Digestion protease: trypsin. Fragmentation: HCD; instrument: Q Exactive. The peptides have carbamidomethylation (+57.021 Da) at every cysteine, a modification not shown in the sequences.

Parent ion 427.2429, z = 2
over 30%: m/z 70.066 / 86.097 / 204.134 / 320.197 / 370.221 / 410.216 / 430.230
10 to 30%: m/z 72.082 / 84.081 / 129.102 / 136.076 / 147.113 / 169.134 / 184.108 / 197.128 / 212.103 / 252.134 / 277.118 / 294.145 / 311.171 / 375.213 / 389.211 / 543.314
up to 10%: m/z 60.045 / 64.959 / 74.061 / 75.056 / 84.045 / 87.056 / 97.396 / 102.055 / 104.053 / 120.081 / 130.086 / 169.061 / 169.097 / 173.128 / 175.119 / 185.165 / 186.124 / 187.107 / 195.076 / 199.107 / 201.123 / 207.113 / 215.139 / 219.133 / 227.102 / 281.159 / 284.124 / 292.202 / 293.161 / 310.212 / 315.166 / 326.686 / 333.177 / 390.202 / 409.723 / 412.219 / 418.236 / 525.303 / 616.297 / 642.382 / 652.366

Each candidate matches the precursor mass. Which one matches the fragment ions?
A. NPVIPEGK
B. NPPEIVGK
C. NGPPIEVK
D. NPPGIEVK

NPVIPEGK, option A. Series b and y, matched ions: 9 for A, 5 for B, 2 for C and 4 for D.

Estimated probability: 0.99
Matched peaks: 147.113 y1, 204.134 y2, 333.177 y3, 430.230 y4, 543.314 y5, 642.382 y6, 370.221 y7^2, 212.103 b2, 311.171 b3, 129.102 y1-H2O, 130.086 y1-NH3, 186.124 y2-H2O, 187.107 y2-NH3, 315.166 y3-H2O, 412.219 y4-H2O, 525.303 y5-H2O, 195.076 b2-NH3, 293.161 b3-H2O, 294.145 b3-NH3, 87.056 a1, 184.108 a2, 418.236 precursor-H2O^2, 169.134 internal PV-CO, 197.128 internal PV, 199.107 internal PE-CO, 227.102 internal PE, 284.124 internal PEG, 310.212 internal PVI, 70.066 imm(P), 72.082 imm(V), 84.045 imm(E-H2O), 84.081 imm(K-NH3), 86.097 imm(L/I), 102.055 imm(E)